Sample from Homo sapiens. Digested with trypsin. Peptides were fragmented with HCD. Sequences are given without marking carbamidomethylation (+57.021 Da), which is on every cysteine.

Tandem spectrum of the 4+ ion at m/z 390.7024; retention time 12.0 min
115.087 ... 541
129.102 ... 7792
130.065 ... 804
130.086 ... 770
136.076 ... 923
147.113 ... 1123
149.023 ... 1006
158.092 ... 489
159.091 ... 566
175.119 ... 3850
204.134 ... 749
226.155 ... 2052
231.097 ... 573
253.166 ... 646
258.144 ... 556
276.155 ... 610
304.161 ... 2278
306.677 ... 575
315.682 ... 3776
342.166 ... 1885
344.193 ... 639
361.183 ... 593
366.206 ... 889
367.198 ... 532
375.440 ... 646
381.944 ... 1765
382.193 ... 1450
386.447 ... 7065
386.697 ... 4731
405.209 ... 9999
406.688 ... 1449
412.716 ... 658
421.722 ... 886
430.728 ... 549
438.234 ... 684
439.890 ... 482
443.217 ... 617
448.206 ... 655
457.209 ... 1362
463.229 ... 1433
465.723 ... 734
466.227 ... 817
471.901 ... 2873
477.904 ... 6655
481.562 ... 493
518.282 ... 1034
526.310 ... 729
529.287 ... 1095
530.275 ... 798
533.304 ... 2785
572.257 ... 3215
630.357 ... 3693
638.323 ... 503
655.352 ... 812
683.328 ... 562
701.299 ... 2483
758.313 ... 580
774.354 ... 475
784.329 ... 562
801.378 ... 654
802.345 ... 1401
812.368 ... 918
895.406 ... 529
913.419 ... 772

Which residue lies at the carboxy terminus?
That is arginine (R).

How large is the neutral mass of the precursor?
1558.780 Da, the result of (m/z minus 1.00728) times 4.

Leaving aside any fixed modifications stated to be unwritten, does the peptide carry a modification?
Negative.

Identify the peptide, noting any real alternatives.
KNRWDETPKTER 99%

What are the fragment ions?
158.092,y1-NH3
159.091,imm(W)
175.119,y1
226.155,internal PK
231.097,internal ET
304.161,y2
306.677,y5-H2O++
315.682,y5++
342.166,b5-NH3++
366.206,y6++
386.447,parent-NH3++++
386.697,parent-NH3++++ isotope
405.209,y3
406.688,b6-NH3++
421.722,y7-H2O++
430.728,y7++
439.890,y10+++
457.209,b7-NH3++
465.723,b7++
466.227,b7++ isotope
477.904,y11+++
533.304,y4
572.257,internal NRWD
630.357,y5
683.328,b5-NH3
812.368,b6-NH3
913.419,b7-NH3

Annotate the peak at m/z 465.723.
m/z 465.723 is b7++: the first 7 residues (KNRWDET), charge 2+.

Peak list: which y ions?
y1, y2, y3, y4, y5, y6, y7, y10 and y11.

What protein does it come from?
Splicing factor 3B subunit 1 (SF3B1, O75533), residues 290 to 301.

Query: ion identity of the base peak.
The ion y3 gives the peak at m/z 405.209; it corresponds to the last 3 residues (TER), charge 1+.